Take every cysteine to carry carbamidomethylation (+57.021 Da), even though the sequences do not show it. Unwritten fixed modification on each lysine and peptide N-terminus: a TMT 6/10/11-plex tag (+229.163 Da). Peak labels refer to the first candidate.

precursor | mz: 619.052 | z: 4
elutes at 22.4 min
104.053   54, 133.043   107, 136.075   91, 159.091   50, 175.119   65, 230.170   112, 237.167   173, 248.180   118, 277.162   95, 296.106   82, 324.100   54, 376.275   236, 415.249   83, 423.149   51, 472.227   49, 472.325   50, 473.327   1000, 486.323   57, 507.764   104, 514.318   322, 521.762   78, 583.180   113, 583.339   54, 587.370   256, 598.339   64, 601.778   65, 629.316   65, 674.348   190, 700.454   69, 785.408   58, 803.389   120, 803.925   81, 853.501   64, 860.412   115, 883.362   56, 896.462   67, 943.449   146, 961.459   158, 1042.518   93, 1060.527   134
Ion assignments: y1+ at 376.275, y2+ at 473.327, y2++ at 237.167, y3+ at 587.370, y4+ at 700.454, b3+ at 415.249, b4+ at 514.318, b5+ at 674.348, b6+ at 803.389, b7+ at 860.412, b8+ at 961.459, b9+ at 1060.527, b8-H2O+ at 943.449, b9-H2O+ at 1042.518, a4+ at 486.323, internal-CY-CO at 296.106, internal-CY at 324.100, internal-YSGD at 423.149, immonium M at 104.053, immonium C(cam) at 133.043, immonium Y at 136.075, whole tag at 230.170
Proposed sequence: AGGVCEGTVCYSGDMLNPK
Match probability: 99%
PTMs: only the fixed ones; Formula: C98[13C]8H171N25[15N]2O34S3; Source protein: Pyruvate carboxylase (CTHT_0073000, G0SHQ5); Location: 708-726; Measured neutral mass: 2472.179 Da; Order not fixed by the main ion series: A1-G3, C10-M15

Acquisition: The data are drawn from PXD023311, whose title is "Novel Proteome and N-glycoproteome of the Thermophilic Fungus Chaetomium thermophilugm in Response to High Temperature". Sample origin: Thermochaetoides thermophila. Digest: trypsin. Instrument = Q Exactive Plus; fragmentation = HCD.